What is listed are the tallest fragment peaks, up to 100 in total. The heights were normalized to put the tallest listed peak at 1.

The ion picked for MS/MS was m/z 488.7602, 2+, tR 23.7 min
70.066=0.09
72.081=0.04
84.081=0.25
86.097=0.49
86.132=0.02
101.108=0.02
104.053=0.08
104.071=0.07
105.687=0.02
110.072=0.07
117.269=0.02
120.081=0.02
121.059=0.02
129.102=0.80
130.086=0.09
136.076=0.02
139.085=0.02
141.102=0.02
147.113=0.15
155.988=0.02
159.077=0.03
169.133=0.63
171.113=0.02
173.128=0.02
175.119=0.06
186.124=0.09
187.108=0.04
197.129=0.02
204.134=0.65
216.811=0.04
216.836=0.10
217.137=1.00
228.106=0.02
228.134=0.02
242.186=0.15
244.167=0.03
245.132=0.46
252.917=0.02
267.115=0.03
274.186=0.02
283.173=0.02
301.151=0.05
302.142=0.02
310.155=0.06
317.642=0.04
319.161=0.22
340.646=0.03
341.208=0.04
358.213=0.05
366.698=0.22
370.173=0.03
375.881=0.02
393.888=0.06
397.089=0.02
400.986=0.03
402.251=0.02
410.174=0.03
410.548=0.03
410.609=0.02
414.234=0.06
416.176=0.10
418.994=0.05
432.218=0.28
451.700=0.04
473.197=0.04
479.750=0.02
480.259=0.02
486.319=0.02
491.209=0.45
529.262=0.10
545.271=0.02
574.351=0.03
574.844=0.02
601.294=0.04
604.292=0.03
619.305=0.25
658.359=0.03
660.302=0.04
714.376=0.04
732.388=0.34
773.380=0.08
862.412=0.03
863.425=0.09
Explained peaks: 147.113 y1 +K, 204.134 y2 +G, 319.161 y3 +D, 491.209 y5 +GD, 619.305 y6 +K, 310.155 y6^2+, 732.388 y7 +L, 366.698 y7^2+, 863.425 y8 +M, 432.218 y8^2+, 245.132 b2 +LM, 358.213 b3 +L, 658.359 b6 +KGD, 773.380 b7 +D, 129.102 y1-H2O, 130.086 y1-NH3, 186.124 y2-H2O, 187.108 y2-NH3, 301.151 y3-H2O, 416.176 y4-H2O, 473.197 y5-H2O, 601.294 y6-H2O, 714.376 y7-H2O, 217.137 a2, 479.750 parent-H2O^2+, 242.186 internal LK, 414.234 internal LKGD, 84.081 K-NH3 immonium, 86.097 L/I immonium, 101.108 K immonium, 104.053 M immonium
Suggested sequence: LMLKGDDGK
Chance of being right: 99%
PTMs: none
Chemical formula: C41H73N11O14S
Error: -0.1 ppm
Matched intensity: 74%
Observed mass: 975.506 Da
Order not fixed by the main ion series: G5-D6

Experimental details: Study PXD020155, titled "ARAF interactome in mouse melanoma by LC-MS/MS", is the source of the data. Origin (species): Mus musculus. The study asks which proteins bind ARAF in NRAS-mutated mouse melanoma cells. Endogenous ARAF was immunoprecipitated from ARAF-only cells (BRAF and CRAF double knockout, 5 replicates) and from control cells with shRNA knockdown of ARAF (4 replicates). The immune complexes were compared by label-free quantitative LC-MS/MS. Digest: trypsin. Spectra from Q Exactive HF-X, fragmentation method HCD.